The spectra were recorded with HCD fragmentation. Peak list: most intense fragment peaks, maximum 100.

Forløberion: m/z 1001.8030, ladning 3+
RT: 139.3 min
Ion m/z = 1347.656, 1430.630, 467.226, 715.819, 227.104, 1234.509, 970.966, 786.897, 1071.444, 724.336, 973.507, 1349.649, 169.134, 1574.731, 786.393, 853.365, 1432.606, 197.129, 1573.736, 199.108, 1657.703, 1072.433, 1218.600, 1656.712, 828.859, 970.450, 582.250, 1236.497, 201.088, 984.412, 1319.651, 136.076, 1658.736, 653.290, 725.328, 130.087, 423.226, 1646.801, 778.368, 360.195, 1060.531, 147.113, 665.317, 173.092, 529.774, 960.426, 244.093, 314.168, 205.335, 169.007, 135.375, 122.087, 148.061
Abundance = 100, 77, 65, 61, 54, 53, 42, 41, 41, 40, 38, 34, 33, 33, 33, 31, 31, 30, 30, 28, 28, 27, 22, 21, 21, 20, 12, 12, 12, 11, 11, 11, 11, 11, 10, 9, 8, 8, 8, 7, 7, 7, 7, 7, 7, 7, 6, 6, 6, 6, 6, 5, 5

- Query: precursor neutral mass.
  (m/z − 1.00728) × 3 = 3002.387 Da.

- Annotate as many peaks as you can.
  1347.656 b13, 1430.630 y12, 467.226 y3, 715.819 y12(2+), 227.104 internal EP, 1234.509 y10, 1071.444 y9, 724.336 y6, 973.507 b9, 169.134 internal PV-28, 1574.731 b15 M+1, 853.365 y7, 197.129 internal PV, 1573.736 b15, 199.108 internal EP-28, 1657.703 y14 M+1, 1218.600 b12, 1656.712 y14, 828.859 y14(2+), 582.250 y4, 201.088 b2, 984.412 y8, 136.076 imm(Y), 653.290 y5, 423.226 internal PEPV, 778.368 b15-18(2+), 360.195 internal PVY, 1060.531 b10, 665.317 b13-18(2+), 173.092 a2, 314.168 b3, 148.061 y1

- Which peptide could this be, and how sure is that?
  AELSYRGPVSGTEPEPVYSMEAADYRE
Assignment confidence: 99%
Runners-up: none

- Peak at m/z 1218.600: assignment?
  Assignment for m/z 1218.600: b12, i.e. the first 12 residues (AELSYRGPVSGT), charge 1+.

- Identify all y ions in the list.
  y1, y3, y4, y5, y6, y7, y8, y9, y10, y12 and y14.

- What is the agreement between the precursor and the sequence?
  The m/z calculates to 1001.7941, so the error is +8.9 ppm.